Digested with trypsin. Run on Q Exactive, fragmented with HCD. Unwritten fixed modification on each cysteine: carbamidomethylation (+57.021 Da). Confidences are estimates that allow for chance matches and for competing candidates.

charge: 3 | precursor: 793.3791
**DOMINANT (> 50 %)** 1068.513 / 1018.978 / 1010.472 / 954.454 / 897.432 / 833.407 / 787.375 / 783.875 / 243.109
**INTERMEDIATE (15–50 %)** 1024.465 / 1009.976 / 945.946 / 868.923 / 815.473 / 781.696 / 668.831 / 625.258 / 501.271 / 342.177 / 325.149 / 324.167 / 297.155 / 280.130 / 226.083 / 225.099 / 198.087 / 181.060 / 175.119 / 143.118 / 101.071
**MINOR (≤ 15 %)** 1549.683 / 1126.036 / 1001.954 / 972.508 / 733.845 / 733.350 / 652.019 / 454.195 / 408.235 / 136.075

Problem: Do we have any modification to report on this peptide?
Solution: No modification to report.

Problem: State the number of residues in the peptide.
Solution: A total of 21 residues.

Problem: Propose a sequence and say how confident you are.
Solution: QNVENGAVTEGYDADREEIIR
Estimated confidence: very strong, 99%

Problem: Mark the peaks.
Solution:
ion	m/z
a1	101.071
Y immonium	136.075
y1	175.119
b2-H2O	225.099
b2-NH3	226.083
b2	243.109
b3-H2O	324.167
b3-NH3	325.149
b3	342.177
y6++	408.235
b4-NH3	454.195
y8++	501.271
b6-NH3	625.258
y11++	668.831
y12++	733.350
y13++	783.875
prec-H2O+++	787.375
y6	815.473
y14++	833.407
y15++	868.923
y16++	897.432
y17-NH3++	945.946
y17++	954.454
y18-H2O++	1009.976
y18-NH3++	1010.472
y18++	1018.978
b10-H2O	1024.465
y19++	1068.513

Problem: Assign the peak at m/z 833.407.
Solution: That peak, m/z 833.407, is y14++: the last 14 residues (VTEGYDADREEIIR), charge 2+.

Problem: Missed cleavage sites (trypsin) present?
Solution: Yes, 1; the enzyme did not cut after R16.

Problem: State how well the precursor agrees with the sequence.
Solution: That is an error of +0.4 ppm, since the calculated m/z is 793.3788.

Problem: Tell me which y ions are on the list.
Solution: y1, y6, y8, y11, y12, y13, y14, y15, y16, y17, y18 and y19.